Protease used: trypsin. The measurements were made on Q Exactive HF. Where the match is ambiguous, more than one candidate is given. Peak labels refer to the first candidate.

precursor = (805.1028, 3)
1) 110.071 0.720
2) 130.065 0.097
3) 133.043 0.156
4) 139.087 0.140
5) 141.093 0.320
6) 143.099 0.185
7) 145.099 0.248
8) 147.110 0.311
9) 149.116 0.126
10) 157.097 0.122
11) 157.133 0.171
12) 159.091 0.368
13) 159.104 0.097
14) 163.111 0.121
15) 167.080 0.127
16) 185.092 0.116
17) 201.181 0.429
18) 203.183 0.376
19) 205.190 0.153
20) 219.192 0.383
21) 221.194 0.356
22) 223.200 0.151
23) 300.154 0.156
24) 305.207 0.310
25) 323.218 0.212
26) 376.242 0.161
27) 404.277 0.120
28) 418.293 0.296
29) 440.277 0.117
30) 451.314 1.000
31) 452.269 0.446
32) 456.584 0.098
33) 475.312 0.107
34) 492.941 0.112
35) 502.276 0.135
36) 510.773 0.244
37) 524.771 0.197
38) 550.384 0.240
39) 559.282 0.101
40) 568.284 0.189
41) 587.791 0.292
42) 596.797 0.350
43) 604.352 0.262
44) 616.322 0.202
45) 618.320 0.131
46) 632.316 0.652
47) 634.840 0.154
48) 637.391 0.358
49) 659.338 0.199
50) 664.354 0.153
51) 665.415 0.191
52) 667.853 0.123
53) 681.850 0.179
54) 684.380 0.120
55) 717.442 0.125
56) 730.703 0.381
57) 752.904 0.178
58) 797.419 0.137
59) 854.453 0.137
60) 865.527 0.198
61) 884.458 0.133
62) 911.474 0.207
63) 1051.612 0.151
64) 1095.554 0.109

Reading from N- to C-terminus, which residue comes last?
Lysine (K).

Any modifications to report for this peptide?
Modified: yes (an iTRAQ 8-plex tag on the N-terminus and an iTRAQ 8-plex tag on K17).

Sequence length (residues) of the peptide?
17 residues long.

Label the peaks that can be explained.
mz,ion
110.071,H immonium
159.091,W immonium
418.293,b1
451.314,y1
475.312,b2
524.771,b7^2
550.384,y2
559.282,b8-H2O^2
568.284,b8^2
587.791,b9-H2O^2
596.797,b9^2
632.316,b10^2
665.415,y3
681.850,b11^2
854.453,b5
865.527,y5
911.474,b6
1051.612,y6

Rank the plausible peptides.
(itraq8)-LGTYDGHSGAVWSIDVK(itraq8)
Estimated probability: 99%
Could also be: nothing close

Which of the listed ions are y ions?
y1, y2, y3, y5 and y6.

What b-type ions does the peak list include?
b1, b2, b5, b6, b7, b8, b9, b10 and b11.